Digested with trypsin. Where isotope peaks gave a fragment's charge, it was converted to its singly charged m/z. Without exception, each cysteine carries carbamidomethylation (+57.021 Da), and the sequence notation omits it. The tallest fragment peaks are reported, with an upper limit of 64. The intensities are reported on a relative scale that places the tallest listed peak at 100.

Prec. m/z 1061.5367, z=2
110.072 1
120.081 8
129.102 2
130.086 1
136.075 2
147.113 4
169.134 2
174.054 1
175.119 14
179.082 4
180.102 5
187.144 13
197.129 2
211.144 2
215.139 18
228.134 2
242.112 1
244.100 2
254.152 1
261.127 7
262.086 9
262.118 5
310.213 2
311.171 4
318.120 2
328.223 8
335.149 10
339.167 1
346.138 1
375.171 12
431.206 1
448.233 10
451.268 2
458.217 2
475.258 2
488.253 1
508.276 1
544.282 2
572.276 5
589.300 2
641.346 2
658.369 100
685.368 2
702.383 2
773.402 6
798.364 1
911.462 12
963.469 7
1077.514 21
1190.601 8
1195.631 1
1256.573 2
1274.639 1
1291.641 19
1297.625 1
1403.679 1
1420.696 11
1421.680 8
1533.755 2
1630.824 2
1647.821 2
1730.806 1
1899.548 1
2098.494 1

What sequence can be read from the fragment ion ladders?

The neutral mass is 2121.059 Da for the 2+ precursor at m/z 1061.5367.

In the y series, reading runs from the C-terminus and begins at water plus a proton (19.018):
y1 175.119: +156.101 = R
y2 335.149: +160.030 = C(+57.02)
y3 448.233: +113.084 = L/I
y5 658.369: +210.136 = possibly L/I + P (order not shown)
y6 773.402: +115.033 = D
y7 963.469: +190.067 = W(+3.99)
y8 1077.514: +114.045 = N
y9 1190.601: +113.087 = L/I
y10 1291.641: +101.040 = T
y11 1420.696: +129.055 = E
y13 1647.821: +227.125 = possibly A + R, or L/I + N, or Q + V (order not shown)
From the last y ion to the intact peptide (MH+): 474.25 = a stretch that the mass alone does not identify

The b ions, taken from the N-terminus, build up from a proton (1.007):
b2 215.139: +214.132 = possibly L/I + T (order not shown)
b3 328.223: +113.084 = L/I
b4 475.258: +147.035 = M(+15.99)
b5 589.300: +114.042 = N
b6 702.383: +113.083 = L/I

Sequence with mass gaps: {214.132}LM(ox)NLETLNW(kyn)D{210.136}LCR. L = Leu or Ile.

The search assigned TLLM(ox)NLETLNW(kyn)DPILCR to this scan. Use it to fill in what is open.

The gap of 214.132 is TL, calculated 214.132.
The gap of 210.136 is PI, calculated 210.137.
Peptide mass: 2121.060 Da (calculated).

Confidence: 90%
Fragment assignments:
y1: 175.119
a2: 187.144
b2-H2O: 197.129
internal-PI: 211.144
b2: 215.139
internal-NL: 228.134
internal-LM(ox): 261.127
internal-M(ox)N: 262.086
b3-H2O: 310.213
y2-NH3: 318.120
b3: 328.223
y2: 335.149
internal-LM(ox)N: 375.171
y3-NH3: 431.206
y3: 448.233
internal-NLET: 458.217
b4: 475.258
internal-LLM(ox)N: 488.253
b5-NH3: 572.276
b5: 589.300
y5-NH3: 641.346
y5: 658.369
b6: 702.383
y6: 773.402
y7: 963.469
y8: 1077.514
y9: 1190.601
y10: 1291.641
y11: 1420.696
y11+i: 1421.680
y13: 1647.821